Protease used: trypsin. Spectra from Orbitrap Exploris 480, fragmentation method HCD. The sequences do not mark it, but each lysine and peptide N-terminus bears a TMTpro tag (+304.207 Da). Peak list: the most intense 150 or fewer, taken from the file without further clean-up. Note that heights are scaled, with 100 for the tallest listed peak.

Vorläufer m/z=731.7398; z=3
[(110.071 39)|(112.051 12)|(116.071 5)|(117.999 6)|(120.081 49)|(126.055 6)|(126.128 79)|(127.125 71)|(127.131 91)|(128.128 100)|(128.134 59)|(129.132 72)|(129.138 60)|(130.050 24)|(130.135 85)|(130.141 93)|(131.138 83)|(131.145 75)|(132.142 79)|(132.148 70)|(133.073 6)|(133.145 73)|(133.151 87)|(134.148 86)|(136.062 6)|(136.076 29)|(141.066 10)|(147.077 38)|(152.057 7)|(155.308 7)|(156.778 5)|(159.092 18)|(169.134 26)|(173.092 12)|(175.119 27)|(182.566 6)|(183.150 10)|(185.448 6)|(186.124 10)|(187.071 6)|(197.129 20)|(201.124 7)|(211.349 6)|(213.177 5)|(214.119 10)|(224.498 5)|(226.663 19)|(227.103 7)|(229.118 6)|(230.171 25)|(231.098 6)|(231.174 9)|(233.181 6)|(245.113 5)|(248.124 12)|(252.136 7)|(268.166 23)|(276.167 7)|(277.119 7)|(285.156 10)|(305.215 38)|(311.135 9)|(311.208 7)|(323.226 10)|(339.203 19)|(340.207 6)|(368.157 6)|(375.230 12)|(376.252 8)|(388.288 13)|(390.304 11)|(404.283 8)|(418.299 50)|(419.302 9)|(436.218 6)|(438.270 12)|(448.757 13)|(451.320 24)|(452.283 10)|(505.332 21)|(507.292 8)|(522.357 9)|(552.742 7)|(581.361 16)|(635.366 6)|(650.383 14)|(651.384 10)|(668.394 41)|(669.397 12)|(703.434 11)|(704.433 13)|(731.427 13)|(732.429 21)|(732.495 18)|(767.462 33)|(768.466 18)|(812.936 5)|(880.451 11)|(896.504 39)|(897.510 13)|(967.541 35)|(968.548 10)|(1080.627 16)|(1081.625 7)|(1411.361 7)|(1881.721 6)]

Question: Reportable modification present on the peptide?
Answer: The answer is no.

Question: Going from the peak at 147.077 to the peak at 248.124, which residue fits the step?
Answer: The gap equals 101.047 and corresponds to threonine (T), which has a residue mass of 101.048.

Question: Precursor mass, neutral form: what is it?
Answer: 2192.198 Da. Working: subtract the proton mass 1.00728 from the m/z, then multiply by 3.

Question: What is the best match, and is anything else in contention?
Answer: IYSVEALPVAAVNVQSTQ, almost certain

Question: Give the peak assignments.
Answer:
tag reporter 126.128
tag reporter 127.125
tag reporter 127.131
tag reporter 128.128
tag reporter 128.134
tag reporter 129.132
tag reporter 129.138
tag reporter 130.135
tag reporter 130.141
tag reporter 131.138
tag reporter 131.145
tag reporter 132.142
tag reporter 132.148
tag reporter 133.145
tag reporter 133.151
tag reporter 134.148
immonium Y 136.076
y1 147.077
y2-NH3 231.098
y2 248.124
internal-PVA 268.166
internal-AVN 285.156
intact tag 305.215
internal-PVAA 339.203
internal-PVAA iso1 340.207
a1 390.304
b1 418.299
b1 iso1 419.302
internal-PVAAV 438.270
b2 581.361
b3-H2O 650.383
b3-H2O iso1 651.384
b3 668.394
b3 iso1 669.397
b4 767.462
b4 iso1 768.466
b5 896.504
b5 iso1 897.510
b6 967.541
b6 iso1 968.548
b7 1080.627
b7 iso1 1081.625

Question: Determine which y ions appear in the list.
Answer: y1 and y2.

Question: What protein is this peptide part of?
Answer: FAST kinase domain-containing protein 2, mitochondrial (FASTKD2, Q9NYY8), residues 693 to 710.

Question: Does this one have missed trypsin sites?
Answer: Count: 0.

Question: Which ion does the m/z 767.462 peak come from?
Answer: The signal at m/z 767.462 is annotated b4: the first 4 residues (IYSV), charge 1+.